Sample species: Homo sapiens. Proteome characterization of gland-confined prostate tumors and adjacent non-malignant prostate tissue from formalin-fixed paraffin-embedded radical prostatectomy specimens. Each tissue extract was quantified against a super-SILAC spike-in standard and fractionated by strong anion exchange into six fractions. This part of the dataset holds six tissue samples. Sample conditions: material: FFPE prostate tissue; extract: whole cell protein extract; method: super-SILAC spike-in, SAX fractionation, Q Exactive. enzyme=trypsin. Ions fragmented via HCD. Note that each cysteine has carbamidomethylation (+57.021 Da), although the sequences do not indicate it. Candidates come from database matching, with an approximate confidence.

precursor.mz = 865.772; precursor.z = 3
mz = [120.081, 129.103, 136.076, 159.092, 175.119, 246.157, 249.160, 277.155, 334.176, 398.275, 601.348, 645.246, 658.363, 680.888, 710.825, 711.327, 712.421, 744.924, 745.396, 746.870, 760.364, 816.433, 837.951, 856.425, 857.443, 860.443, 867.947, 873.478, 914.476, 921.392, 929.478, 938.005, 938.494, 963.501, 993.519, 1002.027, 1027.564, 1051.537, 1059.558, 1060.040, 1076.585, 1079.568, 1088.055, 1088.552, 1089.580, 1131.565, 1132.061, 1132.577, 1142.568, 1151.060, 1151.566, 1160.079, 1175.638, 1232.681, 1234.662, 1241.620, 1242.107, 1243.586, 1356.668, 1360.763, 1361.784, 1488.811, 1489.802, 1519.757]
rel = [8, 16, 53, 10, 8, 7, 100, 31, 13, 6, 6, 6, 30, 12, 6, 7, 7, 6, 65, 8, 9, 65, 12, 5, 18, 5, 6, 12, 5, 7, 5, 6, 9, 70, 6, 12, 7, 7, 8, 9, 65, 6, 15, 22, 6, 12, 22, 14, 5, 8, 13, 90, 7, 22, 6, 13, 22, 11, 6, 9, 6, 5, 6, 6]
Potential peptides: {"LYGSGDQEAWQKGVLFASGQNLAR": "99%"}
PTMs: none; Calculated mass: 2594.2877 Da; Explained intensity: 81%; Cleavages seen: 20 of 23; From protein: Cytosol aminopeptidase (LAP3, P28838); Residues: 177-200; Species: Homo sapiens; Observed mass: 2594.294 Da; Order not shown by the fragments: G5-D6, Q20-L22
Annotated peaks: 120.081 -> imm. F, 136.076 -> imm. Y, 159.092 -> imm. W, 175.119 -> y1+, 246.157 -> y2+, 249.160 -> a2+, 277.155 -> b2+, 334.176 -> b3+, 398.275 -> int(KGVL), 601.348 -> y5+, 658.363 -> y6+, 680.888 -> y13++, 710.825 -> b13++, 711.327 -> b13++ 13C, 744.924 -> y14++, 745.396 -> y7+, 760.364 -> b14++, 816.433 -> y8+, 837.951 -> y15++, 873.478 -> y16++, 921.392 -> b9+, 929.478 -> y17-NH3++, 938.005 -> y17++, 963.501 -> y9+, 993.519 -> y18-NH3++, 1002.027 -> y18++, 1076.585 -> y10+, 1088.055 -> y20++, 1088.552 -> y20++ 13C, 1131.565 -> y21++, 1132.061 -> y21++ 13C, 1151.060 -> y22-H2O++, 1151.566 -> y22-NH3++, 1160.079 -> y22++, 1175.638 -> y11+, 1232.681 -> y12+, 1241.620 -> y23++, 1360.763 -> y13+, 1488.811 -> y14+, 1489.802 -> y14+ 13C